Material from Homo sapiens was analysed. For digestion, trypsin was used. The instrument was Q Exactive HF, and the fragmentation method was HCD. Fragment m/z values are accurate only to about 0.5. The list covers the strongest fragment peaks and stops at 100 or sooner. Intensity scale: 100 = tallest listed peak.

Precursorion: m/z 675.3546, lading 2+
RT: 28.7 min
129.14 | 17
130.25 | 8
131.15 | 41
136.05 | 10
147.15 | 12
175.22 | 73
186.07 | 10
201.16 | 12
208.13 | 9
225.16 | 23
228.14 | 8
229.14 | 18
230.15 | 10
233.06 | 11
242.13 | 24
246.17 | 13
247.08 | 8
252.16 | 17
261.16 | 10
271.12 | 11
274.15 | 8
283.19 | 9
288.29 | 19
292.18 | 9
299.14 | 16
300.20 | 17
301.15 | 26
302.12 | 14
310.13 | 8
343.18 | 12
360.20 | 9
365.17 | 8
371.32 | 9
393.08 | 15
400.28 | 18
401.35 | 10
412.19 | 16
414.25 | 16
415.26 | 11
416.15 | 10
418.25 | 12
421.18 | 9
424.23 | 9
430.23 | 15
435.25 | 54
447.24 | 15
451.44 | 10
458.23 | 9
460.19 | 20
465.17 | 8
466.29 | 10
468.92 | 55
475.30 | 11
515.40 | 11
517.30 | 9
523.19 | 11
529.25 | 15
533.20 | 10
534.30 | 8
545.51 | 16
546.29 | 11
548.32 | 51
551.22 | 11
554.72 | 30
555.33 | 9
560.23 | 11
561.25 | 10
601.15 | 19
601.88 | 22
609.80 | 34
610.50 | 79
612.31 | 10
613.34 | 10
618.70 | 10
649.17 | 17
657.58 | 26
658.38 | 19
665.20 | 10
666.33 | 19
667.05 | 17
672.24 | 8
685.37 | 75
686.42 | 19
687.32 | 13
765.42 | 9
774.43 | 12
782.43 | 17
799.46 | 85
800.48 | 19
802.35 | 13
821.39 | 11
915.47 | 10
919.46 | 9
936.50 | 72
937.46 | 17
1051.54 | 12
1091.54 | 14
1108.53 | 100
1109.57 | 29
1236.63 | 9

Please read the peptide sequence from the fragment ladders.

A neutral mass of 1348.695 Da follows from the precursor at m/z 675.3546 with charge 2+.

Start at 19.018 (water plus a proton) and follow the y series from the C-terminus:
y1 175.22: +156.20 = R
y2 288.29: +113.07 = L/I
y3 435.25: +146.96 = F
y4 548.32: +113.07 = L/I
y5 685.37: +137.05 = H
y6 799.46: +114.09 = N
y7 936.50: +137.04 = H
y8 1051.54: +115.04 = D
y9 1108.53: +56.99 = G
y10 1236.63: +128.10 = K/Q
Intact peptide (MH+) less the final y ion: 113.07 = L/I

Take a proton (1.007) as the start and read the b series from the N-terminus:
b2 242.13: +241.12 = a gap, perhaps K/Q + L/I
b3 299.14: +57.01 = G
b4 414.25: +115.11 = D
b5 551.22: +136.97 = H
b6 665.20: +113.98 = N
b7 802.35: +137.15 = H
b8 915.47: +113.12 = L/I
Interval from the last b ion to the full peptide (MH+ less H2O): 416.22 = a stretch that the mass alone does not identify

LQGDHNHLFIR matches; calculated mass 1348.700 Da. The masses do not tell L from I or K from Q, so that choice is not read from the ladders.

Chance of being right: 0.99
Annotation: y1 (175.22), b2-NH3 (225.16), b2 (242.13), a3 or y2-NH3 (271.12), y2 (288.29), b3 (299.14), y5^2 (343.18), y6^2 (400.28), b4 (414.25), y3-NH3 (418.25), y3 (435.25), y7^2 (468.92), b5-H2O (533.20), y4 (548.32), b5 (551.22), y9^2 (554.72), y10-H2O^2 (609.80), b6 (665.20), prec-H2O^2 (666.33), y5 (685.37), y5 iso1 (686.42), y6-NH3 (782.43), y6 (799.46), y6 iso1 (800.48), b7 (802.35), b8 (915.47), y7-NH3 (919.46), y7 (936.50), y7 iso1 (937.46), y8 (1051.54), y9-NH3 (1091.54), y9 (1108.53), y9 iso1 (1109.57), y10 (1236.63)